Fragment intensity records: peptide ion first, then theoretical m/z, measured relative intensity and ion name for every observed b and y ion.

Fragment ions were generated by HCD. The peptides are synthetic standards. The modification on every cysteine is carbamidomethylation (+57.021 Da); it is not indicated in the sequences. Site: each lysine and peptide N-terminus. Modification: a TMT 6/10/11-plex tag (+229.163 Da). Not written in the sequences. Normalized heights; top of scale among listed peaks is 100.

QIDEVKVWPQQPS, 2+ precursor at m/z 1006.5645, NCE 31
(106.050,10) "y(1)"
(203.103,34) "y(2)"
(331.161,25) "y(3)"
(358.229,46) "b(1)"
(459.220,2) "y(4)"
(471.313,39) "b(2)"
(556.273,98) "y(5)"
(586.340,85) "b(3)"
(635.892,46) "b(7)^2"
(728.932,100) "b(8)^2"
(742.352,32) "y(6)"
(777.458,7) "b(9)^2"
(814.451,21) "b(5)"
(841.488,34) "b(10)^2"
(905.517,43) "b(11)^2"
(1171.709,24) "b(6)"
(1198.678,3) "y(8)"
(1270.777,34) "b(7)"
(1426.789,3) "y(10)"
(1456.856,16) "b(8)"
(1654.900,2) "y(12)"

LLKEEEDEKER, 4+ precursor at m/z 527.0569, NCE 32
(175.119,30) "y(1)"
(331.213,14) "y(3)^2"
(343.254,4) "b(1)"
(395.735,99) "y(4)^2"
(407.302,6) "b(3)^2"
(453.248,28) "y(5)^2"
(456.338,3) "b(2)"
(471.823,13) "b(4)^2"
(517.769,19) "y(6)^2"
(536.344,28) "b(5)^2"
(550.630,3) "y(9)^3"
(582.291,13) "y(7)^2"
(588.324,10) "y(10)^3"
(600.866,24) "b(6)^2"
(601.355,21) "b(9)^3"
(644.370,80) "b(10)^3"
(646.812,2) "y(8)^2"
(658.379,100) "b(7)^2"
(722.900,10) "b(8)^2"

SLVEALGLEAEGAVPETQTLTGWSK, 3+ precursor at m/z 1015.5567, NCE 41
(317.202,10) "b(1)"
(376.276,58) "y(1)"
(430.286,17) "b(2)"
(463.308,39) "y(2)"
(529.355,29) "b(3)"
(649.387,11) "y(3)"
(658.397,48) "b(4)"
(706.409,36) "y(4)"
(729.434,76) "b(5)"
(807.456,25) "y(5)"
(842.518,44) "b(6)"
(899.540,100) "b(7)"
(920.540,14) "y(6)"
(1012.624,20) "b(8)"
(1021.588,7) "y(7)"
(1141.667,17) "b(9)"
(1212.704,5) "b(10)"
(1341.746,5) "b(11)"
(1476.790,11) "y(11)"

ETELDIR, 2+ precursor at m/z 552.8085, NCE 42
(175.119,33) "y(1)"
(288.203,100) "y(2)"
(359.213,11) "b(1)"
(460.260,5) "b(2)"
(516.314,1) "y(4)"
(589.303,15) "b(3)"
(702.387,4) "b(4)"
(746.404,2) "y(6)"
(817.414,17) "b(5)"